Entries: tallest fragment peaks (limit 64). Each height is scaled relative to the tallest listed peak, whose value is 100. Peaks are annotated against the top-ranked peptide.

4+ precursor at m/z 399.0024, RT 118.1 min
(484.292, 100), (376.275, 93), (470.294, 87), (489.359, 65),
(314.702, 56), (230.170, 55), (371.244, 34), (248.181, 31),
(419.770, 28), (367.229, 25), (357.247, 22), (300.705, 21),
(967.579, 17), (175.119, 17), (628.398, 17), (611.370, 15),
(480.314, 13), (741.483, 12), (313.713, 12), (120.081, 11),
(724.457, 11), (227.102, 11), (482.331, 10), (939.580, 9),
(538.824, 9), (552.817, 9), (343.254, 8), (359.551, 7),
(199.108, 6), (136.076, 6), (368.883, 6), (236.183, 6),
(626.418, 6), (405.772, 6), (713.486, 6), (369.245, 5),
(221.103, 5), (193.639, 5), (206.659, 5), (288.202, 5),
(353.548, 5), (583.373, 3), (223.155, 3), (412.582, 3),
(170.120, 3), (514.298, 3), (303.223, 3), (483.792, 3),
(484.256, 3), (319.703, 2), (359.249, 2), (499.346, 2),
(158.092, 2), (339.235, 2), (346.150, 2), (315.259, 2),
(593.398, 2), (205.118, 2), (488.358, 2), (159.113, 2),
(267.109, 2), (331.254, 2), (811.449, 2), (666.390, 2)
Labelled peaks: b(1) 2+ at 193.64; int. PE-CO at 199.11; int. PE at 227.10; cleaved tag at 230.17; int. EH at 267.11; y(3) 2+ at 313.71; b(3) 2+ at 314.70; y(1)-NH3 at 359.25; b(7) 3+ at 368.88; b(4) 2+ at 371.24; y(1) at 376.28; b(5) 2+ at 419.77; b(2)-NH3 at 482.33; b(6) 2+ at 484.29; y(2) at 489.36; y(7)-H2O 2+ at 538.82; b(7) 2+ at 552.82; b(3)-NH3 at 611.37; y(3) at 626.42; b(3) at 628.40; a(4) at 713.49; b(4)-NH3 at 724.46; b(4) at 741.48; a(6) at 939.58; b(6) at 967.58
Candidates, best first:
* (+229.16)-RLELPEHLK(+229.16) (firm)
Mods: a TMT 6/10/11-plex tag on the N-terminus and a TMT 6/10/11-plex tag on K9; Chemical formula: C67[13C]8H127N17[15N]2O18; Calculated mass: 1591.9816 Da; Matched intensity: 64%; Protein's organism: Homo sapiens; Neutral mass: 1591.980 Da; Order taken from the database: L2-E3

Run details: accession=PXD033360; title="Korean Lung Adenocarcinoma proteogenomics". The material is from Homo sapiens. Sample conditions: material: lung tissue; clinical group: never-smoker lung adenocarcinoma without EGFR or ALK alteration; extract: tryptic peptides, high-pH reversed-phase fraction, global proteome; fraction: 7. Digest: trypsin. Recorded with HCD fragmentation (instrument: Q Exactive).